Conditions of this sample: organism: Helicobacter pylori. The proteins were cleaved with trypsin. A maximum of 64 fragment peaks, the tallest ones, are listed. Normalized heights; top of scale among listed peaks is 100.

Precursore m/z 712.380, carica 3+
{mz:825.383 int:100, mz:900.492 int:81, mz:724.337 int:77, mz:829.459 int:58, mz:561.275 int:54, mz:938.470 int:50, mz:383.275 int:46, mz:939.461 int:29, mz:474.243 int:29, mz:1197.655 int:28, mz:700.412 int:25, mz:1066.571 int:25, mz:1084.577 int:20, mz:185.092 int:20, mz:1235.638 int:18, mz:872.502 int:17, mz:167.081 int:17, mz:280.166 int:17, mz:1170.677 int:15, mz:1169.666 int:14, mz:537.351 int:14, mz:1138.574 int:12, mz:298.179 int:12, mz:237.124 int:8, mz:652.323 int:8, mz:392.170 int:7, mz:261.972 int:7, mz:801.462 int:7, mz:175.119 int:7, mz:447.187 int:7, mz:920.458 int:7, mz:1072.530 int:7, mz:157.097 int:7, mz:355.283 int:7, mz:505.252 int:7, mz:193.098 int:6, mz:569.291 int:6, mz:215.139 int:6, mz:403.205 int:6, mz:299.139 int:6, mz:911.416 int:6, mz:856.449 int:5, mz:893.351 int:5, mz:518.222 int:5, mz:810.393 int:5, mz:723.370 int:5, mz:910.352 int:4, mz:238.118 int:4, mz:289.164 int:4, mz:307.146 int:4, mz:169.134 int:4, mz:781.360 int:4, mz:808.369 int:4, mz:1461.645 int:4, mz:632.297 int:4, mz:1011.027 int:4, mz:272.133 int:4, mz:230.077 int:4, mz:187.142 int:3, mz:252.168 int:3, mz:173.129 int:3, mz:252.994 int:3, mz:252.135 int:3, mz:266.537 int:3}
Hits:
1) RLIPGYEAPSILTYSANNR - confident
Modifications: none | Molecular formula: C95H151N27O29 | Theoretical neutral mass: 2134.1171 Da | Intensity explained: 83% | Bonds covered: 15 of 18 | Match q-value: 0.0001 | Protein match: Glutamine synthetase (glnA, P94845) | Taxon: Helicobacter pylori | Observed mass: 2134.118 Da | Order not shown by the fragments: R1-I3, P4-G5
Peak annotations: 157.097 = internal PS-CO, 167.081 = internal PS-H2O, 175.119 = y1+, 185.092 = internal PS, 187.142 = internal LT-CO, 215.139 = internal LT, 272.133 = y2-NH3+, 280.166 = internal PSI-H2O, 289.164 = y2+, 298.179 = internal PSI, 355.283 = a3+, 383.275 = b3+, 403.205 = y3+, 447.187 = internal PGYE, 474.243 = y4+, 518.222 = internal PGYEA, 537.351 = b5+, 561.275 = y5+, 700.412 = b6+, 724.337 = y6+, 801.462 = a7+, 825.383 = y7+, 829.459 = b7+, 872.502 = a8+, 900.492 = b8+, 920.458 = y8-H2O+, 938.470 = y8+, 1066.571 = b10-H2O+, 1084.577 = b10+, 1138.574 = y10+, 1169.666 = a11+, 1170.677 = a11+ isotope, 1197.655 = b11+, 1235.638 = y11+